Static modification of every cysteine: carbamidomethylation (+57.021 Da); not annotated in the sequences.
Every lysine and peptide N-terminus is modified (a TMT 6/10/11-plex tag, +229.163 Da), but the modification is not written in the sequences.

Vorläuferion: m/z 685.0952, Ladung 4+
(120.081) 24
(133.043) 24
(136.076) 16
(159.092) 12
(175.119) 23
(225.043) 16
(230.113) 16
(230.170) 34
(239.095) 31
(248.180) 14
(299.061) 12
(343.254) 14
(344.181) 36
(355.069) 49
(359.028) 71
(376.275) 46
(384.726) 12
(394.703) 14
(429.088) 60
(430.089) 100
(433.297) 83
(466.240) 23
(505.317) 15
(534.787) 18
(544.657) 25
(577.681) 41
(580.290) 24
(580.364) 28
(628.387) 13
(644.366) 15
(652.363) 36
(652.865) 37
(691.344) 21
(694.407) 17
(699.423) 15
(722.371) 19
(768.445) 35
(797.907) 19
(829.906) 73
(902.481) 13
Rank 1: LILM[Oxidation]HEQFDGGGDPAGCNFGK [probable, 90%]
Modified residues: oxidation on M4; Theoretical neutral mass: 2736.3406 Da; Intensity explained: 29%; Bonds covered: 6 of 20; Precursor neutral mass: 2736.352 Da
Labelled peaks:
y1 376.275
y2 433.297
y3 580.364
y4 694.407
b1 343.254
b13(2+) 829.906
immonium F 120.081
immonium C(cam) 133.043
intact tag 230.170

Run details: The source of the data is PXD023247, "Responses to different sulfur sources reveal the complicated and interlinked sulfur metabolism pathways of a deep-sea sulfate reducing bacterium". Organism of origin: Oceanidesulfovibrio marinus. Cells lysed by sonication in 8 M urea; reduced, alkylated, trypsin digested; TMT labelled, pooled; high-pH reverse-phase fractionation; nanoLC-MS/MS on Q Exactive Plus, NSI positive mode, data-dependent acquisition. Experimental condition: run type: fraction series; strain: CS1; material: cells. The digestion used trypsin. Tandem mass spectra were obtained on Q Exactive Plus by means of HCD fragmentation.